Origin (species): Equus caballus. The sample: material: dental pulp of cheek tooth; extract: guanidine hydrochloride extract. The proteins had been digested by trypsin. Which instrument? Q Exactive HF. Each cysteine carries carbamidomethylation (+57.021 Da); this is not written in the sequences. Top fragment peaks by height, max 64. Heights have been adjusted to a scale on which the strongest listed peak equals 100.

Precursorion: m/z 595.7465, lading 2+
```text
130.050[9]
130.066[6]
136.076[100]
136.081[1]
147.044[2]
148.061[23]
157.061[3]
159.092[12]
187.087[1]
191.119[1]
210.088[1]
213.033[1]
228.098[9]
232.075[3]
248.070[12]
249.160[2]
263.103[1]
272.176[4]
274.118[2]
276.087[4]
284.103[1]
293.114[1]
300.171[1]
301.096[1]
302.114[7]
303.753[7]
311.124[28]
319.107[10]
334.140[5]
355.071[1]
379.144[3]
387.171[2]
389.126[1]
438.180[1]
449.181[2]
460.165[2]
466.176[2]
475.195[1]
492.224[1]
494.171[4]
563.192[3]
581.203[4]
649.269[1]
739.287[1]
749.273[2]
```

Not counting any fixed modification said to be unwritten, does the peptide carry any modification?
Negative.

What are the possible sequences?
{"SCAFDWIYE": "secure, 99%"}

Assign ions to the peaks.
130.05 y1-H2O, 136.08 Imm-Y, 148.06 y1, 159.09 Imm-W, 232.08 int. CA, 248.07 b2, 263.10 int. FD, 272.18 int. WI-CO, 274.12 int. DW-CO, 293.11 y2-H2O, 300.17 int. WI, 301.10 b3-H2O, 302.11 int. DW, 311.12 y2, 319.11 b3, 334.14 int. AFD, 379.14 int. CAF, 438.18 a4, 449.18 int. FDW, 466.18 b4, 494.17 int. CAFD, 563.19 b5-H2O, 581.20 b5, 749.27 b6-H2O